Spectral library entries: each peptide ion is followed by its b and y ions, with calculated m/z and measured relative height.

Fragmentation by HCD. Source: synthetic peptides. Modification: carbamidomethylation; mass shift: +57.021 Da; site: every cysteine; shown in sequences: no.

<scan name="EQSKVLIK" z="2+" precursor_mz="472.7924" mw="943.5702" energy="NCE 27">
<mz>147.113 687.476 260.197 798.472 685.388 373.281 343.198 258.108 600.444 408.271</mz>
<intensity>100 44 37 26 17 16 9 9 9 7</intensity>
<label>"y1" "y6" "y2" "b7" "b6" "y3" "b6(2+)" "b2" "y5" "y7(2+)"</label>
</scan>

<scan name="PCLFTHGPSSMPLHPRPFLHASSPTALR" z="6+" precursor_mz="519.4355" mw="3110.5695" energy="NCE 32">
<mz>359.240 460.288 687.338 557.341 279.174 175.119 725.033 258.091 288.203 542.748 407.189 378.679 644.373 633.023 731.405 775.434 371.175 517.291 802.442 499.232 562.978 518.243 648.857 322.690</mz>
<intensity>100 96 85 72 72 49 35 33 32 30 28 21 20 20 16 16 13 11 9 7 7 6 6 5</intensity>
<label>"y3" "y4" "b18(3+)" "y5" "y5(2+)" "y1" "b19(3+)" "b2" "y2" "b10(2+)" "b7(2+)" "b6(2+)" "y6" "y17(3+)" "y7" "y14(2+)" "b3" "y14(3+)" "y8" "b9(2+)" "y15(3+)" "b4" "y12(2+)" "y6(2+)"</label>
</scan>

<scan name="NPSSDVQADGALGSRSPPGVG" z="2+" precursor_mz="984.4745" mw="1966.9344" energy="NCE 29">
<mz>1368.687 1240.628 813.421 426.235 1054.564 1169.591 926.505 212.103 927.453 501.194 600.262 1669.814 756.400 1582.782 1467.755 1542.714 669.368 299.135 728.321 946.958 997.543 1756.846 329.182 799.358</mz>
<intensity>100 99 92 88 83 71 51 50 46 46 40 33 25 23 23 22 21 18 17 14 14 13 13 12</intensity>
<label>"y15" "y14" "y9" "y5" "y12" "y13" "y10" "b2" "y20(2+)" "b5" "b6" "y18" "y8" "y17" "y16" "b16" "y7" "b3" "b7" "b20(2+)" "y11" "y19" "y4" "b8"</label>
</scan>

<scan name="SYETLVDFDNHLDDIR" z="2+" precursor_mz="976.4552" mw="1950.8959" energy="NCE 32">
<mz>288.203 1259.565 251.103 1358.634 1144.538 882.443 481.193 380.145 403.230 997.470 175.119 518.257 631.341 768.400 1471.718 594.277 679.820 1572.765 786.886 630.286 736.362 1664.708 851.408 1184.511 693.345 572.773 1701.808 1321.570 808.372 1434.654 1549.681 661.288 932.939</mz>
<intensity>100 67 48 45 32 31 30 24 21 18 15 12 12 12 11 11 9 7 7 7 6 5 5 4 3 3 2 2 1 1 1 1 1</intensity>
<label>"y2" "y10" "b2" "y11" "y9" "y7" "b4" "b3" "y3" "y8" "y1" "y4" "y5" "y6" "y12" "b5" "y11(2+)" "y13" "y13(2+)" "y10(2+)" "y12(2+)" "b14" "y14(2+)" "b10" "b6" "y9(2+)" "y14" "b11" "b7" "b12" "b13" "b11(2+)" "y15(2+)"</label>
</scan>

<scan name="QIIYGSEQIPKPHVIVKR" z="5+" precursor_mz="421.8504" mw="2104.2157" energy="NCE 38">
<mz>848.547 424.777 175.119 515.366 242.150 614.435 376.250 537.351 355.234 402.282 751.494 1073.694 488.824 303.214 593.893 976.641</mz>
<intensity>100 99 73 67 64 57 54 35 31 28 25 19 19 13 9 8</intensity>
<label>"y7" "y7(2+)" "y1" "y4" "b2" "y5" "y6(2+)" "y9(2+)" "b3" "y3" "y6" "y9" "y8(2+)" "y2" "y10(2+)" "y8"</label>
</scan>

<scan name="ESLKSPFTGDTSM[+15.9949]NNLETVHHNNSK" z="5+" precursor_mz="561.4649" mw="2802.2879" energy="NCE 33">
<mz>533.257 589.799 599.290 736.349 468.736 147.113 703.842 462.231 777.360 646.821 368.678 936.465 217.082 234.145 1065.507 418.212 300.148 642.346</mz>
<intensity>100 96 80 76 64 57 56 41 38 38 32 23 21 20 17 17 13 12</intensity>
<label>"y9(2+)" "y10(2+)" "y5" "y6" "y8(2+)" "y1" "y12(2+)" "y4" "y13(2+)" "y11(2+)" "y6(2+)" "y8" "b2" "y2" "y9" "y7(2+)" "y5(2+)" "b6"</label>
</scan>

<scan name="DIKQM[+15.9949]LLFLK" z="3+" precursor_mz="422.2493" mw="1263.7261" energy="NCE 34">
<mz>147.113 260.197 407.265 520.349 485.272 518.815 632.307 633.433 357.213 229.118 316.657 908.527 780.469 745.391 243.140 204.136</mz>
<intensity>100 76 73 48 41 38 28 25 15 13 12 10 8 7 5 3</intensity>
<label>"y1" "y2" "y3" "y4" "b4" "y8(2+)" "b5" "y5" "b3" "b2" "b5(2+)" "y7" "y6" "b6" "b4(2+)" "y3(2+)"</label>
</scan>